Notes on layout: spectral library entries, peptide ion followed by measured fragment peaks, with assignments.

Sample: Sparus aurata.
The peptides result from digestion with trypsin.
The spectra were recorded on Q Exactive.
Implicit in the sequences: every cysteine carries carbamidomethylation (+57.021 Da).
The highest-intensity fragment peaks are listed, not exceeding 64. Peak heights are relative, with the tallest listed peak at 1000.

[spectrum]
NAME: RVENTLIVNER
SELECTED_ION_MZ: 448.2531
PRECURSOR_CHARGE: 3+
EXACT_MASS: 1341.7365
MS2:
  110.0715|551
  120.0808|350 b2-NH3²⁺
  129.1021|181
  136.0756|94
  147.1123|129
  149.0232|1000
  155.0151|78
  158.0919|150 y1-NH3
  165.1972|79
  167.0336|145
  173.1281|254
  175.1187|513 y1
  185.1646|193
  223.1557|128
  233.7311|95
  244.1659|140
  252.1522|108
  265.8413|96
  267.8039|93
  322.1862|139
  344.0124|95
  360.0274|104
  361.0254|315
  385.2186|164 b3
  401.2143|131
  418.2037|81 y3
  422.5825|98
  452.5592|92
  459.2457|187
  499.2603|188 b4
  517.2720|543 y4
  539.3792|95
  539.4617|100
  572.3155|144 a5
  582.2963|202 b5-H2O
  600.3093|670 b5
  606.3127|162
  630.3563|662 y5
  643.3940|174
  685.3934|104 a6
  695.2831|113
  700.4304|92
  713.3916|238 b6
  735.8417|125
  757.4799|110
  782.6879|94
  786.2054|102
  843.2728|111
  996.9860|102
  1167.2832|98
Estimated probability: 99%

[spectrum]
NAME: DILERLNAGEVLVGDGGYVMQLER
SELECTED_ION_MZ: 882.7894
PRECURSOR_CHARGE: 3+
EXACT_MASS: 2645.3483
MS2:
  185.1651|130
  201.1234|249 a2
  229.1192|147 b2
  230.5558|78
  283.0341|106
  290.0786|121
  304.1617|151 y2
  328.1133|260
  417.2453|102 y3
  441.1971|129
  459.2090|92
  545.3031|130 y4
  555.3380|94
  556.2887|127 b10²⁺
  605.8253|135 b11²⁺
  627.3434|90 b5
  676.3435|472 y5
  775.4113|341 y6
  854.4756|104 b7
  926.5165|102
  983.5343|102
  995.5048|108 y8
  1052.5208|588 y9
  1106.5028|95
  1111.5735|993 b10
  1113.5872|105
  1167.5404|207 y10
  1182.6591|107
  1206.5657|192 y11-H2O
  1207.5414|134 y11-NH3
  1210.6428|672 b11
  1224.5675|1000 y11
  1295.7375|195
  1311.4591|107
  1323.6332|323 y12
  1323.7552|145
  1422.7935|242 b13
  1437.7318|97
  1463.5302|123
Estimated probability: 99%